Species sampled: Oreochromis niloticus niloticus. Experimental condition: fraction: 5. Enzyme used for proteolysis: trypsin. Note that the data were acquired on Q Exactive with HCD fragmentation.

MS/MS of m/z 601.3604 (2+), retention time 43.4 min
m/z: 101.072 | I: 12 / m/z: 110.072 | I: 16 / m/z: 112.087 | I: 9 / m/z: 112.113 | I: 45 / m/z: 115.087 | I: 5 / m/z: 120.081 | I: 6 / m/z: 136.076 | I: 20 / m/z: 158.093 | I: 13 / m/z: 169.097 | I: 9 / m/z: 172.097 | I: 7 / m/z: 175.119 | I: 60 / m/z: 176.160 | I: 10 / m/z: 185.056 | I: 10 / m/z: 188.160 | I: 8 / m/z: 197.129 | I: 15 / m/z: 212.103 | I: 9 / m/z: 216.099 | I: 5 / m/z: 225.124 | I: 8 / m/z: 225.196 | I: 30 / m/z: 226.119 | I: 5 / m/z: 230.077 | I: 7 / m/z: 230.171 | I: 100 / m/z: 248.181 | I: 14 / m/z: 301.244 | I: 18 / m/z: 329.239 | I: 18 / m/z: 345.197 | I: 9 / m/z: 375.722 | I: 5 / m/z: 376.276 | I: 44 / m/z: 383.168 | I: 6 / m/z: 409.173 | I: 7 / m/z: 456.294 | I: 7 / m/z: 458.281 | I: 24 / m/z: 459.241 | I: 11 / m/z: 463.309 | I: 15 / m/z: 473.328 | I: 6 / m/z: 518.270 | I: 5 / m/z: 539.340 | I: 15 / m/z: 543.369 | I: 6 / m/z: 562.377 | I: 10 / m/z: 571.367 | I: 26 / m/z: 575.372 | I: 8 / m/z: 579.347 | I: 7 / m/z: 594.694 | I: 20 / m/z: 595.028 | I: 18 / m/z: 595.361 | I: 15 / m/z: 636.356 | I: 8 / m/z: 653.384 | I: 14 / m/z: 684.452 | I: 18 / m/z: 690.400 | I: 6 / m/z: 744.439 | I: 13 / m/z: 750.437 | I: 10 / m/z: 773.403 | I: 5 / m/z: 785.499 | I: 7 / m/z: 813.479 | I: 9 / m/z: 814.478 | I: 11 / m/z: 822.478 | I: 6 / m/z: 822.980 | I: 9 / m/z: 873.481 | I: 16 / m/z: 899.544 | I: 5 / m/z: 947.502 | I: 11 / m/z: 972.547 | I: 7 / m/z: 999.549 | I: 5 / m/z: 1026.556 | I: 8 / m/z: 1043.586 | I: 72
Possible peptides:
1. [TMT6plex]-VEILTNQR, 99%
Chemical formula: C49[13C]4H93N14[15N]O16
Calculated monoisotopic mass: 1200.7029 Da
Intensity explained: 36%
Bonds covered: 7 of 7
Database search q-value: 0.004
Protein: Desmin b (DES, A0A669CID6)
Taxon: Oreochromis niloticus
Observed mass: 1200.706 Da
Assignments: Imm-Q = 101.072, Imm-R-NH3 = 112.087, y1-NH3 = 158.093, y1 = 175.119, cleaved tag = 230.171, a1 = 301.244, b1 = 329.239, b2 = 458.281, y4 = 518.270, a3 = 543.369, b3 = 571.367, b4 = 684.452, y6 = 744.439, b5 = 785.499, y7 = 873.481, b6 = 899.544